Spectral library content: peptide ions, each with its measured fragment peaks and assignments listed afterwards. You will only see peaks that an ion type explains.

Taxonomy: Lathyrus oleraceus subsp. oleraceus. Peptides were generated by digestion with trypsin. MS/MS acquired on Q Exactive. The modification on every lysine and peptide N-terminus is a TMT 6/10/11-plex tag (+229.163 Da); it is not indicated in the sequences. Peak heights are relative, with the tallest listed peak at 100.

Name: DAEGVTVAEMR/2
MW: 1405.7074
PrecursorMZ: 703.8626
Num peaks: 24
158.092 21 y1-17
175.119 53 y1
201.087 14 internal-AE
230.170 100 whole tag
289.133 23 y2-17
306.159 79 y2
345.197 46 b1
388.239 15 a2
416.234 16 b2
517.282 12 a3
545.276 29 b3
602.299 56 b4
673.374 19 a5
701.367 53 b5
784.404 64 b6-18
802.414 61 b6
862.445 27 y8
883.473 9 b7-18
901.483 13 b7
972.522 18 b8
991.487 10 y9
1062.524 65 y10
1101.561 12 b9
1406.707 74 p
Probability: 99%

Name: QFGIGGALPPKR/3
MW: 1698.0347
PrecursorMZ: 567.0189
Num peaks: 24
120.081 16 imm(F)
175.119 40 y1
230.170 95 whole tag
330.234 29 a1
355.231 13 y4-17(2+)
358.228 49 b1
363.745 25 y4(2+)
505.298 21 b2
562.319 63 b3
612.405 22 y3-17
647.409 14 a4
675.403 28 b4
709.456 64 y4-17
726.483 60 y4
732.427 17 b5
789.446 86 b6
832.487 35 a7
839.564 20 y5
860.480 71 b7
973.567 20 b8
1024.648 64 y8
1194.761 45 y10
1341.823 45 y11
1699.042 100 p
Probability: 99%

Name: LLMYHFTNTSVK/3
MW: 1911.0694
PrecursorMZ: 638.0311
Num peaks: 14
110.072 19 imm(H)
120.081 5 imm(F)
136.076 5 imm(Y)
230.170 77 whole tag
315.259 40 a1
343.254 100 b1
376.275 12 y1
456.338 11 b2
475.344 4 y2
562.378 3 y3
587.378 18 b3
663.421 3 y4
722.447 5 a4
750.442 16 b4
Probability: 99%

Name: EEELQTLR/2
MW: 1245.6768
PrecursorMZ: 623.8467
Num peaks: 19
112.087 9 imm(R-17)
158.092 20 y1-17
175.119 84 y1
230.170 100 whole tag
288.203 23 y2
331.217 15 a1
359.213 17 b1
460.260 11 a2
488.256 29 b2
589.304 21 a3
617.298 99 b3
630.394 19 y5
702.388 11 a4
730.382 54 b4
759.436 11 y6
858.440 38 b5
888.479 27 y7
941.477 9 b6-18
959.488 10 b6
Probability: 99%